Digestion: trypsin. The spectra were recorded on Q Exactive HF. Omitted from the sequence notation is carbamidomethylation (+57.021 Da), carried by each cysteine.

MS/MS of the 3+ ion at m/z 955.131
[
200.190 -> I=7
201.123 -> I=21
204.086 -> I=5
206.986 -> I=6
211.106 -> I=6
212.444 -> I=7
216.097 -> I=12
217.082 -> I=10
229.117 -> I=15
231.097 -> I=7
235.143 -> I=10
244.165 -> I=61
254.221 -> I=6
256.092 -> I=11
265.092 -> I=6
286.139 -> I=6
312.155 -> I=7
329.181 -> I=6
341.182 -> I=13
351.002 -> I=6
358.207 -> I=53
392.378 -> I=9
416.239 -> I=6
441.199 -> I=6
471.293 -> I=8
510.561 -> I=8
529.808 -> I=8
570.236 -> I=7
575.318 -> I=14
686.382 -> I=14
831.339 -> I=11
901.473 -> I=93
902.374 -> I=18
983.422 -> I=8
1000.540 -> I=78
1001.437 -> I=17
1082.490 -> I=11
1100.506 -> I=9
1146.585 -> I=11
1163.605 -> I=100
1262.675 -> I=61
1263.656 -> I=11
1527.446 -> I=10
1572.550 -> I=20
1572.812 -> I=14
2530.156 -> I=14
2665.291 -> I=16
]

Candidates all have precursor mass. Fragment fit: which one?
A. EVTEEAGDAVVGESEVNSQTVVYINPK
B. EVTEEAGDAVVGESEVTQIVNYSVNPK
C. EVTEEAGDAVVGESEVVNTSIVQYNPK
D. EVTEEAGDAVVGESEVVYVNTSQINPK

Option D. b and y ions with a match: 9 for A, 8 for B, 9 for C and 13 for D.

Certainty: 0.99
Fragment annotation:
201.123 → a2
211.106 → b2-H2O
216.097 → NT internal
217.082 → ES internal
229.117 → b2
231.097 → TE internal
244.165 → y2
286.139 → DAV internal
312.155 → b3-H2O
329.181 → SQI internal
341.182 → y3-NH3
358.207 → y3
441.199 → b4-H2O
471.293 → y4
570.236 → b5-H2O
686.382 → y6
831.339 → b8
901.473 → y8
902.374 → b9
983.422 → b10-H2O
1000.540 → y9
1001.437 → b10
1082.490 → b11-H2O
1100.506 → b11
1146.585 → y10-NH3
1163.605 → y10
1262.675 → y11